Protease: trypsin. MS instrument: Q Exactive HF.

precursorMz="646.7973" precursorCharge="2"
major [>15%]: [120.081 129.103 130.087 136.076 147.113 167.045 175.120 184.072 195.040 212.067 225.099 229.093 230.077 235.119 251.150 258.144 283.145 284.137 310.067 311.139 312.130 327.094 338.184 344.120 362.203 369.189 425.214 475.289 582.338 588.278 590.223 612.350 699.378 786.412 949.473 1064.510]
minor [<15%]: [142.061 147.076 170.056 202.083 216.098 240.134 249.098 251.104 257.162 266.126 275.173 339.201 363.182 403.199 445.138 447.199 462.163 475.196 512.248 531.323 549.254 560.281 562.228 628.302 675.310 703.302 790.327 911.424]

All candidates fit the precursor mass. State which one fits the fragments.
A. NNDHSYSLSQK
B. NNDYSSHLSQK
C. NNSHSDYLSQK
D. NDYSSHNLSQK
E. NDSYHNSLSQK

Choice B, NNDYSSHLSQK. Matched b and y ion counts: 8 for A, 11 for B, 6 for C, 5 for D and 5 for E.

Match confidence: 99%
Peak annotations:
* 136.076 = immonium Y
* 362.203 = y3
* 212.067 = b2-NH3
* 786.412 = y7
* 229.093 = b2
* 129.103 = y1-H2O
* 344.120 = b3
* 147.113 = y1
* 475.289 = y4
* 425.214 = int(SSHL)
* 130.087 = y1-NH3
* 312.130 = int(SSH)
* 949.473 = y8
* 699.378 = y6
* 327.094 = b3-NH3
* 612.350 = y5
* 258.144 = y2-NH3
* 338.184 = int(SHL)
* 1064.510 = y9
* 230.077 = int(ND)
* 251.150 = int(HL)
* 225.099 = int(SH)
* 216.098 = int(SQ)
* 251.104 = int(YS)
* 257.162 = y2-H2O
* 275.173 = y2
* 202.083 = int(ND-CO)
* 475.196 = int(YSSH)